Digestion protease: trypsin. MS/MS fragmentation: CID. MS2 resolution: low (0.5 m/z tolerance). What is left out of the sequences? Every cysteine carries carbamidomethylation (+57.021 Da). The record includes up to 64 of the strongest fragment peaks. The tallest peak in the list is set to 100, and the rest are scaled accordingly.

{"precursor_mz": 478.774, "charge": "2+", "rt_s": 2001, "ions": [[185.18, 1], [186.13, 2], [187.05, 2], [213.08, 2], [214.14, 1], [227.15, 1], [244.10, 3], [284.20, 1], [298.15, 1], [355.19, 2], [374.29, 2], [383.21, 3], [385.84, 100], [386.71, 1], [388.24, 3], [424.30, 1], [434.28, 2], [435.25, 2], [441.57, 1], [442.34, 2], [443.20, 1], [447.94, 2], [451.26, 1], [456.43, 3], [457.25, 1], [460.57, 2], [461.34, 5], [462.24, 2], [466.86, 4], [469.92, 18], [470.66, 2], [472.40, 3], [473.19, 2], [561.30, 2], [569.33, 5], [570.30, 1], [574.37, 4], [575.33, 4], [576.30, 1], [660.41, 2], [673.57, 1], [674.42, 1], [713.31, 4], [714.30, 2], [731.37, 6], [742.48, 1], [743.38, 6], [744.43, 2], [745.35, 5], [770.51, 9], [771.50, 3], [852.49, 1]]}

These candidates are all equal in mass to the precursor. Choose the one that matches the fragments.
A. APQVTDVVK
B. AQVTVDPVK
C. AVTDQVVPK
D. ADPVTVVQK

D, i.e. ADPVTVVQK.

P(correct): 99%
Annotation: b(2) 187.05, b(4) 383.21, y(7)(2+) 385.84, precursor-H2O(2+) 469.92, y(5) 574.37, y(7) 770.51, y(7) 13C 771.50